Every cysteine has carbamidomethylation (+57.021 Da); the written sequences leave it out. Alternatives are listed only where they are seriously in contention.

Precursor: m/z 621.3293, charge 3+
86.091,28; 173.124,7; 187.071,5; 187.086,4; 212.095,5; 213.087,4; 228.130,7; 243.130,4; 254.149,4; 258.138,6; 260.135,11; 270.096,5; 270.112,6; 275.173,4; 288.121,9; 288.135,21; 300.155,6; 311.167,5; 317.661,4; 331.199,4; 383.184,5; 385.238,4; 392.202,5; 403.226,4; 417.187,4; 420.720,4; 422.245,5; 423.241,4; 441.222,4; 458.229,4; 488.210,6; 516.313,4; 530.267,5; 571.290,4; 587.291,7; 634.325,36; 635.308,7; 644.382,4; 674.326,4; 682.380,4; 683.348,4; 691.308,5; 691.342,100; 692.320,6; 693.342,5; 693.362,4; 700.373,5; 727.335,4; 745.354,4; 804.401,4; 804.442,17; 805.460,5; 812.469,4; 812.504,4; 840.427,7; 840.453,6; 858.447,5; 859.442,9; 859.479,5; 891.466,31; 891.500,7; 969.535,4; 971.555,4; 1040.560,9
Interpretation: TWIEGLTGLSIGPDFQK
Match probability: 99%
Alternative assignments: nothing close
Chemical formula: C86H132N20O26 | Error: +2.1 ppm | Bond coverage: 11 of 16 | Residues whose order the peaks leave open: T1-W2, I3-E4, T7-G8, P13-D14, Q16-K17
Fragment ions: 691.342 (y6), 634.325 (y5), 891.466 (y8), 288.135 (b2), 804.442 (y7), 260.135 (a2), 1040.560 (b10-18), 587.291 (b5), 840.427 (b8-18), 270.112 (GPD internal), 422.245 (y3), 187.071 (EG internal), 700.373 (b6), 530.267 (b4), 858.447 (b8), 275.173 (y2), 317.661 (y5^2), 674.326 (y6-17), 213.087 (PD internal)

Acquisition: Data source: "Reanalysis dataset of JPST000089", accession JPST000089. Organism of origin: Homo sapiens. Fibroblast protein digest analysed without prefractionation on a 2 m monolithic silica C18 capillary column, TripleTOF 5600; searched with ProteinPilot, X!Tandem and Comet against UniProt/Swiss-Prot human, 1% FDR by target-decoy. Conditions of this sample: strain: TIG-120; material: dermal fibroblast cells. Protease used: trypsin. The experiment used TripleTOF 5600 as its mass spectrometer.